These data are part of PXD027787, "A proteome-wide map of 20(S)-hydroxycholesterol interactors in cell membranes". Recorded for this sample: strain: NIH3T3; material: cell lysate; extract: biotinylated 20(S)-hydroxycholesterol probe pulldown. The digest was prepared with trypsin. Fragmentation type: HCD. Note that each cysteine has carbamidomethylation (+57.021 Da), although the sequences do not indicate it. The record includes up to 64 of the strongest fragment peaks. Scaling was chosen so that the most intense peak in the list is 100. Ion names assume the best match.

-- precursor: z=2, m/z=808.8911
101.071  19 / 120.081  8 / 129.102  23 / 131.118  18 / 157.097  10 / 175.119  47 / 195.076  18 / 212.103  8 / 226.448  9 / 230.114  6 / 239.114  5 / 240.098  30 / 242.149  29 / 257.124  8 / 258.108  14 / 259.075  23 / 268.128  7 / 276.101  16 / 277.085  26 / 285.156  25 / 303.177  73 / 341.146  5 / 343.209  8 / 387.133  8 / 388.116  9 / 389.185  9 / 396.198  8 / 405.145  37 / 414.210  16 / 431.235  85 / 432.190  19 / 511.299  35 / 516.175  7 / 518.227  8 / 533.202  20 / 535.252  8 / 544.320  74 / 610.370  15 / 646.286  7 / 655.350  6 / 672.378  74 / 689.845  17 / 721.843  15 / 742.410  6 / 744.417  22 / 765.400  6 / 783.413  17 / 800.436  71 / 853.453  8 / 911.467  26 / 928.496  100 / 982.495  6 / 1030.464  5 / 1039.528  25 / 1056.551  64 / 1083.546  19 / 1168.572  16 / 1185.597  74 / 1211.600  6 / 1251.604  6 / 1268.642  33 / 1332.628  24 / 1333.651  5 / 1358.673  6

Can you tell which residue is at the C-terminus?
R (arginine).

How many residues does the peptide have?
The peptide is 12 residues long.

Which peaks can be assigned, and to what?
- y1 +R, 175.12
- y2 +Q, 303.18
- y3 +Q, 431.24
- y4 +L, 544.32
- y5 +Q, 672.38
- y6 +Q, 800.44
- y7 +Q, 928.50
- y8 +Q, 1056.55
- y9 +E, 1185.60
- y10 +M[+15.9949], 1332.63
- b1 +[+43.0058]-L, 157.10
- b2 +Q, 285.16
- b3 +M[+15.9949], 432.19
- y3-NH3, 414.21
- y5-NH3, 655.35
- y6-NH3, 783.41
- y7-NH3, 911.47
- y8-NH3, 1039.53
- y9-NH3, 1168.57
- y11-H2O++, 721.84
- b2-NH3, 268.13
- a1, 129.10
- internal EQ-CO, 230.11
- internal EQ-H2O, 240.10
- internal QL, 242.15
- internal QQ, 257.12
- internal EQ, 258.11
- internal M[+15.9949]E-H2O, 259.08
- internal QM[+15.9949], 276.10
- internal M[+15.9949]E, 277.09
- internal QM[+15.9949]E-H2O, 387.13
- internal QM[+15.9949]E, 405.15
- internal QM[+15.9949]EQ, 533.20
- Imm-Q, 101.07

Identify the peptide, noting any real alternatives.
1) [+43.0058]-LQM[+15.9949]EQQQQLQQR (strong)

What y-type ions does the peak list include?
y1, y2, y3, y4, y5, y6, y7, y8, y9 and y10.

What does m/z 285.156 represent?
The peak at m/z 285.156 is b2: the first 2 residues (LQ), charge 1+.